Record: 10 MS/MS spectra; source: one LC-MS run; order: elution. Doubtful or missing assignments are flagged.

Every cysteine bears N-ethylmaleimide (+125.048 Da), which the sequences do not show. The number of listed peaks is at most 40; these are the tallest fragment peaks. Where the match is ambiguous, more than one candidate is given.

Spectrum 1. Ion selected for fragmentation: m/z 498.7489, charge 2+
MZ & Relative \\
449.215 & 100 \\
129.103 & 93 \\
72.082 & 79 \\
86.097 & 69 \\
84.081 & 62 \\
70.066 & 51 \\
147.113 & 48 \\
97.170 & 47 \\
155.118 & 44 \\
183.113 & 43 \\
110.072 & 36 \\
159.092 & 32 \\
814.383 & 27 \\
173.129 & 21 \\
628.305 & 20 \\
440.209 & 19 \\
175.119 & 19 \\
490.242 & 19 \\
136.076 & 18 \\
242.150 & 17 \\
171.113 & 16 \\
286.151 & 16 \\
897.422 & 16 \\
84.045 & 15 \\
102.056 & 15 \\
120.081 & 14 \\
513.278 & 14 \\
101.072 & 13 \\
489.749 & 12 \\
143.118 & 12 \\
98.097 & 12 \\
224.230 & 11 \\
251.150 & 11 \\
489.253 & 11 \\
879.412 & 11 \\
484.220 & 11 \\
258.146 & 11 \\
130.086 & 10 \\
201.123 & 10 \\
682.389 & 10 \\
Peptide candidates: no confident match

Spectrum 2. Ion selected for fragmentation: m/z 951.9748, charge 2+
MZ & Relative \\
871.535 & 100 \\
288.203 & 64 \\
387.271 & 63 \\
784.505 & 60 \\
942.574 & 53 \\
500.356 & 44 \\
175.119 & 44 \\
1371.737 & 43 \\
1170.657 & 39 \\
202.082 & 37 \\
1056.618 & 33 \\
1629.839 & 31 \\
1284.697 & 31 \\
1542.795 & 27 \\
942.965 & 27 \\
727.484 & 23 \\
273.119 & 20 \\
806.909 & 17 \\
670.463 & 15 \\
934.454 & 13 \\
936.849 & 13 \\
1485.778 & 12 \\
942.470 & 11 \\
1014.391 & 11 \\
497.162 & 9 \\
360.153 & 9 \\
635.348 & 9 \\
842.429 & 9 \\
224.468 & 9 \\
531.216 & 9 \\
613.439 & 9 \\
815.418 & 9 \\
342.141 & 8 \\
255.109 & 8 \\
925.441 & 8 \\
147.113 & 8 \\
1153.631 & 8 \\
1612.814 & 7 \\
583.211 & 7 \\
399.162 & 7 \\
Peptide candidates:
* NSASGNSNNNASGGGIIVLR with an M+1 precursor 0.99
Fragment assignments:
ion	m/z
y1	175.119
b2	202.082
b3-H2O	255.109
b3	273.119
y2	288.203
b4-H2O	342.141
b4	360.153
y3	387.271
b5-H2O	399.162
y4	500.356
b6	531.216
y5	613.439
y6	670.463
y7	727.484
y8	784.505
y17-NH3(2+)	806.909
y17(2+)	815.418
y18-NH3(2+)	842.429
y9	871.535
precursor-H2O(2+)	942.470
y10	942.574
precursor-NH3(2+)	942.965
b11-NH3	1014.391
y11	1056.618
y12-NH3	1153.631
y12	1170.657
y13	1284.697
y14	1371.737
y15	1485.778
y16	1542.795
y17-NH3	1612.814
y17	1629.839

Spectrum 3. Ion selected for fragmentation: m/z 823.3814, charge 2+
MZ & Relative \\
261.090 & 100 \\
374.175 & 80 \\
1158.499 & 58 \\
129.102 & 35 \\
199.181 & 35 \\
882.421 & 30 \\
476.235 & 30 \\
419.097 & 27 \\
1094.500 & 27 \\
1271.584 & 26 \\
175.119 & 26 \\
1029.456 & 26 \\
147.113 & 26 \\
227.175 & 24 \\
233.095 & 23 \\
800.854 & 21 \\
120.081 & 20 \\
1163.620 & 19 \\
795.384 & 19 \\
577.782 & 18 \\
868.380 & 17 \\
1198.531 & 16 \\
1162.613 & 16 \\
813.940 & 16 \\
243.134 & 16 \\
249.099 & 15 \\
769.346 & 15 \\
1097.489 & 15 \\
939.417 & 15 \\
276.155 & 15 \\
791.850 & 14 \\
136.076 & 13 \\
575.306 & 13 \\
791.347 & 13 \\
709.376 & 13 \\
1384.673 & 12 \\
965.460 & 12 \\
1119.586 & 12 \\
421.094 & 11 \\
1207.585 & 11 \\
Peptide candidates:
* MELIEM(+15.99)SGYVAEEK with an M+1 precursor 0.99
Fragment assignments:
ion	m/z
y1-H2O	129.102
imm(Y)	136.076
y1	147.113
int. LI-CO	199.181
int. LI	227.175
a2	233.095
int. EL	243.134
b2	261.090
y2	276.155
b3	374.175
y4	476.235
y5	575.306
y7	795.384
y8	882.421
y9-CH4SO	965.460
y9	1029.456
y10-CH4SO	1094.500
y10	1158.499
y11-CH4SO	1207.585
y11	1271.584
y12	1384.673

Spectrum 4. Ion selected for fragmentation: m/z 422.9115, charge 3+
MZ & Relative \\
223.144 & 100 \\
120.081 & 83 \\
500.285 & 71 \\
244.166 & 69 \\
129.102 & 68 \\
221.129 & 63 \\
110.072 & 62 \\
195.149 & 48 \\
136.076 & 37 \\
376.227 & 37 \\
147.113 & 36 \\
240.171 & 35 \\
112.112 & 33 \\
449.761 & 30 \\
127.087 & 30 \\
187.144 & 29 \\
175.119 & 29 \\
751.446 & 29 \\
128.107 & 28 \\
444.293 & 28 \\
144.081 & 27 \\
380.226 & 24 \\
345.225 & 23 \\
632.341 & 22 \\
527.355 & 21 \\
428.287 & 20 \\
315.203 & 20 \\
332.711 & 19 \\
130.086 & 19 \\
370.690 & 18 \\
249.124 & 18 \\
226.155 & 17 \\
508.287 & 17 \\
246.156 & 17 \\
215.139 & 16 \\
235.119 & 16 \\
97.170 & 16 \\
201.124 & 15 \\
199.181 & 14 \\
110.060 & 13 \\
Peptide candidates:
* (+26.02)-QITFSHVLAPK 0.85
Fragment assignments:
ion	m/z
imm(H)	110.072
imm(F)	120.081
a1	127.087
y1-H2O	129.102
y1-NH3	130.086
y1	147.113
int. IT-CO	187.144
int. IT	215.139
int. TF-CO	221.129
y2-H2O	226.155
a2	240.171
y2	244.166
int. TF	249.124
y3	315.203
y6(2+)	332.711
b6(2+)	370.690
y7(2+)	376.227
y4	428.287
y8(2+)	449.761
y9(2+)	500.285
y5	527.355
y7	751.446

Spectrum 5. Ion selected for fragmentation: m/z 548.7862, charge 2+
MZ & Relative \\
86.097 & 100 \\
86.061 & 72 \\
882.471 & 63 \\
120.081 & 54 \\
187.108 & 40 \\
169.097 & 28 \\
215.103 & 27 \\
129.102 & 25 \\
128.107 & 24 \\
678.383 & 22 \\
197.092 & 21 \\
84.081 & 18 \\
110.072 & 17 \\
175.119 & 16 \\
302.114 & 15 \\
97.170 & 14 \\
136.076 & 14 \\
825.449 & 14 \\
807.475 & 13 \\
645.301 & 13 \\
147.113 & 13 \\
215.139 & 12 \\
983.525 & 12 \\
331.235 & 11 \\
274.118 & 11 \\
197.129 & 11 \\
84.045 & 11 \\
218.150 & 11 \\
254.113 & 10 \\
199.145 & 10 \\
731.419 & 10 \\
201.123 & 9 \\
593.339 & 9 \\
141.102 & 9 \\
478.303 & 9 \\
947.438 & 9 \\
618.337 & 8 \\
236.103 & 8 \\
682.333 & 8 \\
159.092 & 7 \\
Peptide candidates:
* (+42.01)-ATGFEAFLAK 0.80
Fragment assignments:
ion	m/z
imm(E-H2O)	84.045
imm(K-NH3)	84.081
a1	86.061
imm(L/I)	86.097
imm(F)	120.081
y1-H2O	129.102
y1	147.113
a2	187.108
b2-H2O	197.092
y2-NH3	201.123
b2	215.103
y2	218.150
b3-H2O	254.113
y3	331.235
y4	478.303
y6	678.383
y7	825.449
y8	882.471
y9	983.525

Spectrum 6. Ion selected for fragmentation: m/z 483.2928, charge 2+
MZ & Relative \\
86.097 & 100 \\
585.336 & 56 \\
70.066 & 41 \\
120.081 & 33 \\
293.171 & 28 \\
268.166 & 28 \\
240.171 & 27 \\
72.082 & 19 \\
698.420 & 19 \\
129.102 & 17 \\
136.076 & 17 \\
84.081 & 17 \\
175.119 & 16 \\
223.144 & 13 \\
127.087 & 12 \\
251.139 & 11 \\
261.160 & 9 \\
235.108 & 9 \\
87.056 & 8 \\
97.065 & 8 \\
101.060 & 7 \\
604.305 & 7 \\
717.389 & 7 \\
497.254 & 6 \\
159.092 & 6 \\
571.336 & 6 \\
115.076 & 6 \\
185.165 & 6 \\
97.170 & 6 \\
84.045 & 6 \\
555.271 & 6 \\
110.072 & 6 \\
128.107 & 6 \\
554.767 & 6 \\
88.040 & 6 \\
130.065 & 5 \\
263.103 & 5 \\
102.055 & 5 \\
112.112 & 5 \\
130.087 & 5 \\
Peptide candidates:
* (+26.02)-QLLPELAR 0.30
Fragment assignments:
ion	m/z
imm(P)	70.066
imm(E-H2O)	84.045
imm(L/I)	86.097
imm(E)	102.055
a1	127.087
y1	175.119
a2	240.171
b2-NH3	251.139
b2	268.166
y5(2+)	293.171
y5	585.336
y6	698.420

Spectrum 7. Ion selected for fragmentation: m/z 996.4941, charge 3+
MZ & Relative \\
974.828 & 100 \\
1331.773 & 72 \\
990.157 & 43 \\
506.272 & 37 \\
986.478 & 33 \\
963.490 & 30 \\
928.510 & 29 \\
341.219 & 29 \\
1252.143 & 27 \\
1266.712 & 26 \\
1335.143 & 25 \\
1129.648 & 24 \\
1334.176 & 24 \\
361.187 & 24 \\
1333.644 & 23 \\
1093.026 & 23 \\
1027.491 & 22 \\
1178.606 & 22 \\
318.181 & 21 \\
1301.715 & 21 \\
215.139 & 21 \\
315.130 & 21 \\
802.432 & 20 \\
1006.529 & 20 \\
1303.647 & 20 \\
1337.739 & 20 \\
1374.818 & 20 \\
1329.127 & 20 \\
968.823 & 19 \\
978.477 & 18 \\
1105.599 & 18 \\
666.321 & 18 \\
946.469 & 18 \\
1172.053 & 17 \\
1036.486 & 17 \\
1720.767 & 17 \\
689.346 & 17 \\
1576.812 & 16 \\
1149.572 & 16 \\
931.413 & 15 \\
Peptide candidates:
* RSETEEEAISEM(+15.99)ELAHTLILNEDALK 0.60
Fragment assignments:
ion	m/z
y6	689.346
y7	802.432
y17-NH3(2+)	963.490
y10	1129.648
y11	1266.712
b23(2+)	1329.127
y12	1337.739

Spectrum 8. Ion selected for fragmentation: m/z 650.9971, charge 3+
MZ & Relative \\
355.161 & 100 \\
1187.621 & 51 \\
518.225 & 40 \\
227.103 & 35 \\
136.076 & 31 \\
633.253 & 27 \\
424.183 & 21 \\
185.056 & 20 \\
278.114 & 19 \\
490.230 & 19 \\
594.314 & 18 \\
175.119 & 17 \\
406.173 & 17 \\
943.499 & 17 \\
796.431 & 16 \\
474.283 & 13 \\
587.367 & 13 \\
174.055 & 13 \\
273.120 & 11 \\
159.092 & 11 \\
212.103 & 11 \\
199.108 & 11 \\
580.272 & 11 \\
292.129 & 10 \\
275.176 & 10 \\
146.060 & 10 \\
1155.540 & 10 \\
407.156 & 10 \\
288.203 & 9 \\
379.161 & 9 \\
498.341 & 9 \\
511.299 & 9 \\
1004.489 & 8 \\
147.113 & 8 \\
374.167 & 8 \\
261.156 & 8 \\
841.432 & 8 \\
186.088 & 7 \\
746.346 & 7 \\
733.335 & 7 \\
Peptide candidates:
* SW(+3.99)TSGQLPFFGLDHINK 0.90
Fragment assignments:
ion	m/z
y1	147.113
imm(W)	159.092
y2	261.156
int. SGQ	273.120
b2	278.114
int. TSGQ	374.167
b3	379.161
y4	511.299
y10(2+)	594.314
b7-H2O	746.346
y7	796.431
y8	943.499
b10	1155.540
y10	1187.621

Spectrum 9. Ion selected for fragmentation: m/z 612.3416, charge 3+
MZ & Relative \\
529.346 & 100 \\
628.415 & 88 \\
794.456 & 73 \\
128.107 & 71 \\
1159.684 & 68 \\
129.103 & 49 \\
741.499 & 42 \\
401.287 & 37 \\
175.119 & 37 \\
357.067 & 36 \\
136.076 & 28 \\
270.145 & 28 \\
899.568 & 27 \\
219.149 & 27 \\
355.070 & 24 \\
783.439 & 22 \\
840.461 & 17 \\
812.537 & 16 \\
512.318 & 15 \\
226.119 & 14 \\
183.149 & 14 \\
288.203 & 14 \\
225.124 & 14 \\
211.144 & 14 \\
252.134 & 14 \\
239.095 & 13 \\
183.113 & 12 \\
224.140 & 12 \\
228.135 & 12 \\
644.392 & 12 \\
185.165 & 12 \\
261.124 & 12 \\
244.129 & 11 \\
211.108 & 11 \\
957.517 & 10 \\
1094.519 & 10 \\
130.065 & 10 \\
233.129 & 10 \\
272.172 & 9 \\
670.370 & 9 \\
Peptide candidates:
* (+42.01)-LNYDKPYSALVQIIR 0.90
Fragment assignments:
ion	m/z
a1	128.107
imm(Y)	136.076
y1	175.119
int. VQ	228.135
int. PY-CO	233.129
int. DK	244.129
b2-H2O	252.134
int. PY	261.124
b2	270.145
y2	288.203
y3	401.287
y4-NH3	512.318
y4	529.346
y5	628.415
y11(2+)	644.392
y6	741.499
y13(2+)	783.439
y7	812.537
y14(2+)	840.461
y8	899.568
b9	1094.519
y10	1159.684

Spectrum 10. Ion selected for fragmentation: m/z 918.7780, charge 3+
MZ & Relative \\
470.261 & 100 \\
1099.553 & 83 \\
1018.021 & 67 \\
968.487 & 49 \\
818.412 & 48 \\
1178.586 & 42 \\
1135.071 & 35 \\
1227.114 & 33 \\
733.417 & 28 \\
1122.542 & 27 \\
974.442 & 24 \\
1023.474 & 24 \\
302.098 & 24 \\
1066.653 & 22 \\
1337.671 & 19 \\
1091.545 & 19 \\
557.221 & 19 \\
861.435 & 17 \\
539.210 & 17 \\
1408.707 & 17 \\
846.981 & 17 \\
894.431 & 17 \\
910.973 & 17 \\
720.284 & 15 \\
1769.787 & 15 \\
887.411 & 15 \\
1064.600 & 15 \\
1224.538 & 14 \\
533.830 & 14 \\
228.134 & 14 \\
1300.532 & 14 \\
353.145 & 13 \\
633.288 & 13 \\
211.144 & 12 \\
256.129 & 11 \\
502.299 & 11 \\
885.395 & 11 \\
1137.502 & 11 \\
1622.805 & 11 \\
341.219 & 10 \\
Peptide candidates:
* ADDPSAYVDVVDVASKVESW(+3.99)DDLVR 0.85
Fragment assignments:
ion	m/z
int. PSA	256.129
b3	302.098
y4	502.299
b6-H2O	539.210
b6	557.221
int. PSAYVD	633.288
b7	720.284
y22(3+)	818.412
y15(2+)	861.435
y7	894.431
y16(2+)	910.973
y17(2+)	968.487
y18(2+)	1018.021
y8	1023.474
y19(2+)	1099.553
y9	1122.542
y20(2+)	1135.071
y21(2+)	1178.586
y22(2+)	1227.114
y11	1337.671
y12	1408.707
y14	1622.805

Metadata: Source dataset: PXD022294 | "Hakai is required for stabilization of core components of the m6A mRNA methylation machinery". Species: Drosophila melanogaster. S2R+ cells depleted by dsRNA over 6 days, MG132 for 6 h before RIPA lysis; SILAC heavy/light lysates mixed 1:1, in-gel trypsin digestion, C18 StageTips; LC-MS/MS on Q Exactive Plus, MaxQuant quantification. Sample details: strain: S2R+; material: cells; genotype: control knockdown (lacZ dsRNA). The proteins underwent trypsin digestion. Tandem mass spectra were obtained on Q Exactive Plus by means of HCD fragmentation.